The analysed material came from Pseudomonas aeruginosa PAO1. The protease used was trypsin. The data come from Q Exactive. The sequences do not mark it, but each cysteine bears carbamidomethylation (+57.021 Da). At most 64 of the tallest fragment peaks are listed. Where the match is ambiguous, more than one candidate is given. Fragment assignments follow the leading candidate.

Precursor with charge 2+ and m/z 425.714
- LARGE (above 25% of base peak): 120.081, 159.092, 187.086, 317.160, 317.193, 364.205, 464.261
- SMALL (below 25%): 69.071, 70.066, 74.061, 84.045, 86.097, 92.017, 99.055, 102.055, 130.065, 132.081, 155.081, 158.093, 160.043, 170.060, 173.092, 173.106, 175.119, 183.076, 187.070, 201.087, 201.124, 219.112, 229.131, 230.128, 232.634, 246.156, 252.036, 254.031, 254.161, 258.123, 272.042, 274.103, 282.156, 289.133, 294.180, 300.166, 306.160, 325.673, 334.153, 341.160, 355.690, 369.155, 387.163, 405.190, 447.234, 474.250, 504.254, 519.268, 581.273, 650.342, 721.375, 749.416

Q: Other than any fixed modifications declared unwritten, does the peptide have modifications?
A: None to report.

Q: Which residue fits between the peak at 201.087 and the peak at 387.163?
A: It works out to 186.076, which fits tryptophan (W) (residue mass 186.079).

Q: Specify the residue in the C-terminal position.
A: R = arginine.

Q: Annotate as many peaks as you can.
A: 175.119 (y1), 246.156 (y2), 317.193 (y3), 464.261 (y4), 232.634 (y4²⁺), 650.342 (y5), 325.673 (y5²⁺), 721.375 (y6), 201.087 (b2), 387.163 (b3), 158.093 (y1-NH3), 229.131 (y2-NH3), 300.166 (y3-NH3), 447.234 (y4-NH3), 317.160 (y5-NH3²⁺), 183.076 (b2-H2O), 369.155 (b3-H2O), 102.055 (a1), 173.092 (a2), 219.112 (FA internal), 230.128 (AW-CO internal), 258.123 (AW internal), 306.160 (WF-CO internal), 334.153 (WF internal), 405.190 (AWF internal), 84.045 (Imm-E-H2O), 120.081 (Imm-F), 159.092 (Imm-W)

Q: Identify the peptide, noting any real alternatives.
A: EAWFAAR (0.99)